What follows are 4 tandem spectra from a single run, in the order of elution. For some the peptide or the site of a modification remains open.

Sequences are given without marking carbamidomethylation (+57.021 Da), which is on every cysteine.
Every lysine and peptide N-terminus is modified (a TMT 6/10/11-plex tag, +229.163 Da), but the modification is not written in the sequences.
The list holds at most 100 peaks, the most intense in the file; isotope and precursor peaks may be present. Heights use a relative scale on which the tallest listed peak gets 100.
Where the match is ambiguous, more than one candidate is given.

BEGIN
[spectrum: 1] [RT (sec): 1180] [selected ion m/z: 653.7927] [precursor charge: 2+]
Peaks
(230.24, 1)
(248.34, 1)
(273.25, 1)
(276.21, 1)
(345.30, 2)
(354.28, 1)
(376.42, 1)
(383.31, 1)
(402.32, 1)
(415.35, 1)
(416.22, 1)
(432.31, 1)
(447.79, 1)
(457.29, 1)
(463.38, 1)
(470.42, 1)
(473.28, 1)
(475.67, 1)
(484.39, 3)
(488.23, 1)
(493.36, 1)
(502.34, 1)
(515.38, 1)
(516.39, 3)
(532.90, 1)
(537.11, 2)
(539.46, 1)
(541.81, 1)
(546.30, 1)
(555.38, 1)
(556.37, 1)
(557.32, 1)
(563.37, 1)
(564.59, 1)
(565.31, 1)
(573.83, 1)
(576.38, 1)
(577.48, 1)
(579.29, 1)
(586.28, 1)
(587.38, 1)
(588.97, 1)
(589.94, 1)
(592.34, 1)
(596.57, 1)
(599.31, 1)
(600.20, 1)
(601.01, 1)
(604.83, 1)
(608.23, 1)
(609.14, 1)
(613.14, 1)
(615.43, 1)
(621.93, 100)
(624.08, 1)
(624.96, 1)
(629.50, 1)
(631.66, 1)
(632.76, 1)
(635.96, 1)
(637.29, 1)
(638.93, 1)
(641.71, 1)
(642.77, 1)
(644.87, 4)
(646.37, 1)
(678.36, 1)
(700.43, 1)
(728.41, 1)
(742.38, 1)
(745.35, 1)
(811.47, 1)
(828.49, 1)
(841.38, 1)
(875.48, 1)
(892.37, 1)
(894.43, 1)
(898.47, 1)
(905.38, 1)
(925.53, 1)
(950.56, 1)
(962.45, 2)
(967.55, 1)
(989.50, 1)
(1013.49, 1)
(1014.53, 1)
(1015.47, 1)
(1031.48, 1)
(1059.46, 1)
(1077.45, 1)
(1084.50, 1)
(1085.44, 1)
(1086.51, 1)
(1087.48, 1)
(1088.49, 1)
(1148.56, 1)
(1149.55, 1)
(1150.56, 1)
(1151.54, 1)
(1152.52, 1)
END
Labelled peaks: 962.45 [y7], 345.30 [b1 +D], 516.39 [b6(2+)], 644.87 [parent-18(2+)]
Peptide call: DGYYM[Oxidation]RPC 0.70

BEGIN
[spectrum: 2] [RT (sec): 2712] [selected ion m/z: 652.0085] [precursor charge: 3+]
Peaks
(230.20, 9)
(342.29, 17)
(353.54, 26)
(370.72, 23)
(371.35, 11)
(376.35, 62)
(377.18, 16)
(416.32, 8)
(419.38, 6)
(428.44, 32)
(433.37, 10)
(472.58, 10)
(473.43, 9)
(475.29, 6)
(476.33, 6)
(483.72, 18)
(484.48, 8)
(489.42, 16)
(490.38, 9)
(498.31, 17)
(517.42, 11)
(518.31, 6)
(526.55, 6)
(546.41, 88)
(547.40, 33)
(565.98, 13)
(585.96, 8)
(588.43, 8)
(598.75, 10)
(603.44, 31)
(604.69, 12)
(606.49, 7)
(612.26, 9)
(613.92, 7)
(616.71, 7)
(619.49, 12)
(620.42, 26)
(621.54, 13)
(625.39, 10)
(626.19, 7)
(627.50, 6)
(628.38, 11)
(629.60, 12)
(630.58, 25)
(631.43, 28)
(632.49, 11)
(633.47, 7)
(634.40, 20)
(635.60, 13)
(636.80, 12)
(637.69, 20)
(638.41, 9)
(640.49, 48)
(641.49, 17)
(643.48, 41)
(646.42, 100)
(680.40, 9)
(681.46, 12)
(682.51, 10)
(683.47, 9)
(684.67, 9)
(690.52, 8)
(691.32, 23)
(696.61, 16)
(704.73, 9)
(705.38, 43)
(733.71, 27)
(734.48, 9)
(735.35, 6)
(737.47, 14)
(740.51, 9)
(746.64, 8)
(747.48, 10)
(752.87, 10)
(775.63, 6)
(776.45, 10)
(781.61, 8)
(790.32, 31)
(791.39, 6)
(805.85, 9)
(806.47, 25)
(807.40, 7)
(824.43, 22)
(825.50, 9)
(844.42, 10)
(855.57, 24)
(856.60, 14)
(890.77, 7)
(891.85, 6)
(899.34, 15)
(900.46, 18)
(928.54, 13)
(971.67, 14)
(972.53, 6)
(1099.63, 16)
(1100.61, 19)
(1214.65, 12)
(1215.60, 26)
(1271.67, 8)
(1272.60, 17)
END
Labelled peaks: 376.35 [y1 +K], 489.42 [y2 +I], 546.41 [y3 +G], 740.51 [y5 +GH], 855.57 [y6 +N[Deamidated]], 428.44 [y6(2+)], 565.98 [y8(2+) +FQ], 805.85 [y13(2+)], 517.42 [b3 +DTA], 680.40 [b4 +Y], 737.47 [b5 +G], 824.43 [b6 +S], 971.67 [b7 +F], 1099.63 [b8 +Q], 1214.65 [b9 +N[Deamidated]], 1271.67 [b10 +G], 733.71 [b12(2+) +HG], 790.32 [b13(2+) +I], 806.47 [b6-18], 627.50 [b10-18(2+)], 646.42 [parent-18(3+)], 377.18 [y1+i], 547.40 [y3+i], 807.40 [b6-18+i], 825.50 [b6+i], 856.60 [y6+i], 972.53 [b7+i]
Peptide call: DTAYGSFQN[Deamidated]GHGIK 0.98
Modified residues: deamidation on N9
Intensity explained: 39%
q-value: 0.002
Protein: Dedicator of cytokinesis protein 11 (DOCK11, Q5JSL3)

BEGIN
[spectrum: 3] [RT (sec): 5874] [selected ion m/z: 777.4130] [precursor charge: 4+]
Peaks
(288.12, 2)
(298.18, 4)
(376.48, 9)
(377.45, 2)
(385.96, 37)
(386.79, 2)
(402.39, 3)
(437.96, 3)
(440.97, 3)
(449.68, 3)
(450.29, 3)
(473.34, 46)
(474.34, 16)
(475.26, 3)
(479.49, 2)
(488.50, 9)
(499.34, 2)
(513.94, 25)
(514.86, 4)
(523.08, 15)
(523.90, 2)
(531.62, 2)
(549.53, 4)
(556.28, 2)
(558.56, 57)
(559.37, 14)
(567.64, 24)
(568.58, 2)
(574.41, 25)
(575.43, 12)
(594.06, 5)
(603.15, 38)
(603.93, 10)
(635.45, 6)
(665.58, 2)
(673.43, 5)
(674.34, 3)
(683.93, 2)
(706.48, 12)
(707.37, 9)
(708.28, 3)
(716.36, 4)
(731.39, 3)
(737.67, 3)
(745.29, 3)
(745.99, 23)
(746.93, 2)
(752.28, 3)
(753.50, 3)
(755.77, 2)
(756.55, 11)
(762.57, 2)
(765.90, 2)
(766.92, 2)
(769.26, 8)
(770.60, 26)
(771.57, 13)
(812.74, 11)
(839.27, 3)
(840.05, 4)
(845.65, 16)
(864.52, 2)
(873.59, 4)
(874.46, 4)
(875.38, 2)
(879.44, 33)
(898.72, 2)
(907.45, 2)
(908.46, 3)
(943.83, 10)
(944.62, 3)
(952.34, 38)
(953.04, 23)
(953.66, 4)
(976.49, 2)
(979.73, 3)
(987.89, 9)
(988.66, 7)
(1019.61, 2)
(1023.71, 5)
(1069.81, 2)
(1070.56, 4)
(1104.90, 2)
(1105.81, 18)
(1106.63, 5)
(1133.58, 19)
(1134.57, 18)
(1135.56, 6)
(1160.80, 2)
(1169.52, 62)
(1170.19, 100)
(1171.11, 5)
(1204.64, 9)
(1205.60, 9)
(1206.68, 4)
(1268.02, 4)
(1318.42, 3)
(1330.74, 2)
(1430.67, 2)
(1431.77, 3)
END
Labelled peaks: 376.48 [y1 +K], 473.34 [y2 +P], 574.41 [y3 +T], 673.43 [y4 +V], 770.60 [y5 +P], 385.96 [y5(2+)], 898.72 [y6 +Q], 952.34 [y16(2+)], 987.89 [y17(2+) +A], 706.48 [b4], 874.46 [b6 +PA], 488.50 [b7(2+) +T], 1133.58 [b9 +SA], 1204.64 [b10 +A], 1430.67 [b12 +PE], 1169.52 [b21(2+)], 753.50 [y5-17], 603.15 [y15(3+) or b10(2+)], 377.45 [y1+i], 474.34 [y2+i], 575.43 [y3+i], 674.34 [y4+i], 771.57 [y5+i], 875.38 [b6+i], 1205.60 [b10+i]
Peptide call: MTPFPATSAAPEPHPSTSTAQPVTPK 0.99
Modified residues: only the fixed ones
Intensity explained: 41%
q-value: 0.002
Protein: Mediator of DNA damage checkpoint protein 1 (MDC1, Q14676)

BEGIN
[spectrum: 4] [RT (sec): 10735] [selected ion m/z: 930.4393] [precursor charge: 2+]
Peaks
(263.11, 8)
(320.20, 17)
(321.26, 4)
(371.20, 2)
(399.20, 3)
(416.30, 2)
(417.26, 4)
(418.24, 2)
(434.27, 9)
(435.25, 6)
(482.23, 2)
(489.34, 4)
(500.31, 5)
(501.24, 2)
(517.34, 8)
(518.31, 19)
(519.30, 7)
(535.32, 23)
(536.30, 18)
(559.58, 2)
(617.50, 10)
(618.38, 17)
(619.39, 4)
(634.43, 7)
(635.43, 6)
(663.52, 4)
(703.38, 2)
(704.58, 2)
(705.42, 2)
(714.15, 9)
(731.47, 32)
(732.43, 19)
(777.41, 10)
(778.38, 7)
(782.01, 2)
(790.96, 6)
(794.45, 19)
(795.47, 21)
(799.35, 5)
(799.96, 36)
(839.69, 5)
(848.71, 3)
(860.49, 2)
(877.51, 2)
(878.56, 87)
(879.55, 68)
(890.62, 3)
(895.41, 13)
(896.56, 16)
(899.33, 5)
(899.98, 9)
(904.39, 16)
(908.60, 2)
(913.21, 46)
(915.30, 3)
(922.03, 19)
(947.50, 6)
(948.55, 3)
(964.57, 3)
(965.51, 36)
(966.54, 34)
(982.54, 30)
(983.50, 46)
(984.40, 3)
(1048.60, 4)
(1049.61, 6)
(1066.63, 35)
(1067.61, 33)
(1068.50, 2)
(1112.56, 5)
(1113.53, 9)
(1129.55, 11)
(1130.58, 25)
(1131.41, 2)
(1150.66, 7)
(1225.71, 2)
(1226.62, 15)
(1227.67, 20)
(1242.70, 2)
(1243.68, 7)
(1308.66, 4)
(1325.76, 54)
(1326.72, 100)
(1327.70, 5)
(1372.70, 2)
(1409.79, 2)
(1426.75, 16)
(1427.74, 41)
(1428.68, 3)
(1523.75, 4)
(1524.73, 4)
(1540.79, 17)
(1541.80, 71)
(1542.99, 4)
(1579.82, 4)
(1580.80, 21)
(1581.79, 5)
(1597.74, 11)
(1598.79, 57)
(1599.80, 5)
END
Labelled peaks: 263.11 [y2 +PF], 320.20 [y3 +G], 434.27 [y4 +N], 535.32 [y5 +T], 634.43 [y6 +V], 794.45 [y7 +C], 895.41 [y8 +T], 982.54 [y9 +S], 1129.55 [y10 +F], 1242.70 [y11 +L], 489.34 [b3 +GSD], 618.38 [b4 +E], 731.47 [b5 +L], 878.56 [b6 +F], 965.51 [b7 +S], 1066.63 [b8 +T], 1226.62 [b9 +C], 1325.76 [b10 +V], 1426.75 [b11 +T], 1540.79 [b12 +N], 1597.74 [b13 +G], 416.30 [y4-18], 417.26 [y4-17], 517.34 [y5-18], 518.31 [y5-17], 777.41 [y7-17], 877.51 [y8-18], 964.57 [y9-18], 1112.56 [y10-17], 1225.71 [y11-17], 860.49 [b6-18], 947.50 [b7-18], 1048.60 [b8-18], 1523.75 [b12-17], 1579.82 [b13-18], 1580.80 [b13-17], 703.38 [a5], 519.30 [y5-17+i], 619.39 [b4+i], 732.43 [b5+i], 948.55 [b7-18+i], 1524.73 [b12-17+i], 1581.79 [b13-17+i]
Peptide call: GSDELFSTCVTNGPF 0.99
Modified residues: only the fixed ones
Intensity explained: 42%
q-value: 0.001
Protein: Polypyrimidine tract-binding protein 1 (PTBP1, P26599)

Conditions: The analysed material came from Homo sapiens. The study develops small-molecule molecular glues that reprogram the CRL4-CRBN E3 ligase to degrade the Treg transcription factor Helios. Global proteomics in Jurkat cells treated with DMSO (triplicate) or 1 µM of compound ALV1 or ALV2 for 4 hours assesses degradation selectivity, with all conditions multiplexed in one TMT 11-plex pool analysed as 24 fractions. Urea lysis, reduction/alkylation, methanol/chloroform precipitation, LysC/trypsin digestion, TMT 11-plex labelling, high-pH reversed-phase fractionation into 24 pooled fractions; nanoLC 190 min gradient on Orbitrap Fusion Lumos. Conditions of this sample: run type: fraction series; strain: Jurkat; material: cells; health: T-cell acute lymphoblastic leukemia cell line; time: 4 hours; tmt channels: vehicle (DMSO) x3, ALV1 1 µM, ALV2 1 µM; fraction: 11. Proteolysis was carried out with trypsin. Setup: Orbitrap Fusion Lumos, CID. Low-resolution MS/MS; allow 0.5 m/z on fragment masses.